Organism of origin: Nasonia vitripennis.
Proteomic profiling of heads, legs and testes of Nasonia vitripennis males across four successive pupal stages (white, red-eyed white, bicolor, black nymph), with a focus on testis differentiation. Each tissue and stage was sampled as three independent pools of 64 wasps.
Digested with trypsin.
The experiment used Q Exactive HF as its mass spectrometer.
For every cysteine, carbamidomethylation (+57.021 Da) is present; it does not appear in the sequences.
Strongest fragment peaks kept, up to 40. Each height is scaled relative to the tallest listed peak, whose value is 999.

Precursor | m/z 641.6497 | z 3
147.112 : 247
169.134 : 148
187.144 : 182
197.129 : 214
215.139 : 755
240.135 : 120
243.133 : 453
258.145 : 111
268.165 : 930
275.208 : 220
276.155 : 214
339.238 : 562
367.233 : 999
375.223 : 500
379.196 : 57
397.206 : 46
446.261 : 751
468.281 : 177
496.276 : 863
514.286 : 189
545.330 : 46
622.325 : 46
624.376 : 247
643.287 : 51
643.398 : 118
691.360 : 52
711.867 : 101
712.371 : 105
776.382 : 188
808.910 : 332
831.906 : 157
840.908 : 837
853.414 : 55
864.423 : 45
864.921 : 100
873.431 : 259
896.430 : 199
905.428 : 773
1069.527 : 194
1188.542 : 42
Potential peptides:
1. IEEEEERTTALM[+15.9949]AEKK (0.99)
Elemental formula: C79H135N21O32S
Matched intensity: 40%
Precursor neutral mass: 1921.927 Da
Fragment assignments: y1 = 147.11; a2 = 215.14; b2 = 243.13; y2 = 275.21; y5 = 622.33; y12++ = 711.87; y12++ isotope = 712.37; y13++ = 776.38; y14-CH4SO++ = 808.91; y14-H2O++ = 831.91; y14++ = 840.91; y15-CH4SO++ = 873.43; y15-H2O++ = 896.43; y15++ = 905.43; b10 = 1188.54